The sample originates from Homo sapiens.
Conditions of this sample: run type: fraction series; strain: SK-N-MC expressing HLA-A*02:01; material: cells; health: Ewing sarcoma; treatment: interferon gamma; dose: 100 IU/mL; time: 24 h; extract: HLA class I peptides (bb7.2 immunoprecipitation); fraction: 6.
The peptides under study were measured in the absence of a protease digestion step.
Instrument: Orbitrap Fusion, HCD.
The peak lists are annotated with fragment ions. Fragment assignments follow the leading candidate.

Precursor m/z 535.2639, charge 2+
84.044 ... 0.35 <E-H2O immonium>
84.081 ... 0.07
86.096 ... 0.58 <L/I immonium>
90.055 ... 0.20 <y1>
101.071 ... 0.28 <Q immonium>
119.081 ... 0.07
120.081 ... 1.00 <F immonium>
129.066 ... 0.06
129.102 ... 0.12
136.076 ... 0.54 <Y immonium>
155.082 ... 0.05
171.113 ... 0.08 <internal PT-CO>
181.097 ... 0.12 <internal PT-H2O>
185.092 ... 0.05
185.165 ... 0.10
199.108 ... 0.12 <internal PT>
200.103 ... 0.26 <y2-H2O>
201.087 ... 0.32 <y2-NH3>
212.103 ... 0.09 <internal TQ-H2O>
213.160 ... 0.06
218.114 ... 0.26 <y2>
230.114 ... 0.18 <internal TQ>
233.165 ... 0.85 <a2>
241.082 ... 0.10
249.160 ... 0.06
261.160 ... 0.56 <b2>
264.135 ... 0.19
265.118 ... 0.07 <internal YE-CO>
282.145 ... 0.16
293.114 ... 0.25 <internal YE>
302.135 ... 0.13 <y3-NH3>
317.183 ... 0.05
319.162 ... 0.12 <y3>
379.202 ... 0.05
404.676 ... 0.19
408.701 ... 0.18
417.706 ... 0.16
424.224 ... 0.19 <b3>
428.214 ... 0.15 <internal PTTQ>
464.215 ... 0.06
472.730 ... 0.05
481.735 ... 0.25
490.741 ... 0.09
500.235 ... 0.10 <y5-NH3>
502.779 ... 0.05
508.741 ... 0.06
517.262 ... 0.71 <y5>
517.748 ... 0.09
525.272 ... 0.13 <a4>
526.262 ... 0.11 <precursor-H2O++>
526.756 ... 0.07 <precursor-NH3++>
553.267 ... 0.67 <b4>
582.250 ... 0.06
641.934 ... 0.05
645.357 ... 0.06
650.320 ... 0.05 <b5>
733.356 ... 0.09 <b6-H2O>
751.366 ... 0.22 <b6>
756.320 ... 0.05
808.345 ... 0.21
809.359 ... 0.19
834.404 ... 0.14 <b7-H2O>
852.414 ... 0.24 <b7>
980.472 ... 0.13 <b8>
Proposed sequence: FLYEPTTQA
ID confidence: 99%
Mods: none
Formula: C50H72N10O16
Calculated monoisotopic mass: 1068.5128 Da
Precursor mass error: +0.4 ppm
Matched intensity: 76%
Backbone bonds with an ion: 7 of 8
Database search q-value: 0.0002
Protein: Histone-lysine N-methyltransferase, H3 lysine-36 specific (NSD1, Q96L73)
Location: 2547-2555
Stretches of unproven order: F1-L2